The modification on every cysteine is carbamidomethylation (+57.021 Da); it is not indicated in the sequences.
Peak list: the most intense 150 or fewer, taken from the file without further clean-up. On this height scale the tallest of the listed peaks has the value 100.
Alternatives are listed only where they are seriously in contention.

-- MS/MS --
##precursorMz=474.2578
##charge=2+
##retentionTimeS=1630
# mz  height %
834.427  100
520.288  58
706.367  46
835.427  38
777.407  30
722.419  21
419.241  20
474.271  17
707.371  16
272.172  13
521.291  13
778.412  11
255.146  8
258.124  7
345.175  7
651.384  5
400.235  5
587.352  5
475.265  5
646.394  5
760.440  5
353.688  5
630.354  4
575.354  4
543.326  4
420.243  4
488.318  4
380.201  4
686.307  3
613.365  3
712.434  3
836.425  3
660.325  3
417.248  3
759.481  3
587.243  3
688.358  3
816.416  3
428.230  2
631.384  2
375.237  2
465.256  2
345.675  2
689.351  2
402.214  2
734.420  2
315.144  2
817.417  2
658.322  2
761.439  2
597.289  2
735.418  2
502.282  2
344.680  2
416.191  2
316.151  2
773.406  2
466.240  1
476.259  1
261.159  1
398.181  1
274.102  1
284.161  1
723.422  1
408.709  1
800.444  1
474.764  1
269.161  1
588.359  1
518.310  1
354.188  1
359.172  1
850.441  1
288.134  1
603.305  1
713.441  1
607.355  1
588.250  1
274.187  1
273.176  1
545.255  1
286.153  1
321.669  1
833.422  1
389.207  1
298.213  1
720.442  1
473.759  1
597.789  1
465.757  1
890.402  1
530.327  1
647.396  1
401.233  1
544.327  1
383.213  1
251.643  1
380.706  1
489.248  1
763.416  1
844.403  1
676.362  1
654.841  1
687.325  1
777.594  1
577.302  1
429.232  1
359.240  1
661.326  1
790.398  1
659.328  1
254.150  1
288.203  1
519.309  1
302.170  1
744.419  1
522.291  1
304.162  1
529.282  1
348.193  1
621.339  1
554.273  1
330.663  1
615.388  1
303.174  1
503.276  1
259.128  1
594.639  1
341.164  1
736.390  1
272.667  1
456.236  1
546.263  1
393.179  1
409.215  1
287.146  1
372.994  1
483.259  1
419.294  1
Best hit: IGAWTFPR
Reliability: secure
Modified residues: none | Monoisotopic mass: 946.5025 Da | Error: -1.5 ppm | Explained intensity: 70% | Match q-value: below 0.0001 | Taxon: Myxococcus xanthus | Order taken from the database: none
What each peak is: 251.643: y4-H2O²⁺ | 255.146: y2-NH3 | 258.124: internal AW | 259.128: internal AW isotope | 272.172: y2 | 273.176: y2 isotope | 288.134: internal WT | 315.144: internal GAW | 341.164: internal AWT-H2O | 344.680: y5-H2O²⁺ | 345.175: y5-NH3²⁺ | 345.675: y5-NH3²⁺ isotope | 353.688: y5²⁺ | 354.188: y5²⁺ isotope | 359.172: internal AWT | 380.201: y6-H2O²⁺ | 380.706: y6-H2O²⁺ isotope | 389.207: y6²⁺ | 400.235: a4 | 401.233: y3-H2O | 402.214: y3-NH3 | 408.709: y7-H2O²⁺ | 416.191: internal GAWT | 419.241: y3 | 420.243: y3 isotope | 428.230: b4 | 429.232: b4 isotope | 465.256: prec-H2O²⁺ | 465.757: prec-H2O²⁺ isotope | 502.282: y4-H2O | 520.288: y4 | 521.291: y4 isotope | 522.291: y4 2nd isotope | 529.282: b5 | 688.358: y5-H2O | 706.367: y5 | 707.371: y5 isotope | 773.406: b7 | 777.407: y6 | 778.412: y6 isotope | 816.416: y7-H2O | 817.417: y7-H2O isotope | 834.427: y7 | 835.427: y7 isotope | 836.425: y7 2nd isotope
Further peaks fit a co-eluting peptide: LLAYLTVR, charge 2, m/z 474.80; its peaks: 274.187: y2 | 298.213: b3 | 375.237: y3 | 488.318: y4 | 651.384: y5 | 722.419: y6

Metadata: The sample originates from Myxococcus xanthus DK 1622. For digestion, trypsin was used. The measurements used Orbitrap Exploris 480 as the mass spectrometer and HCD for fragmentation.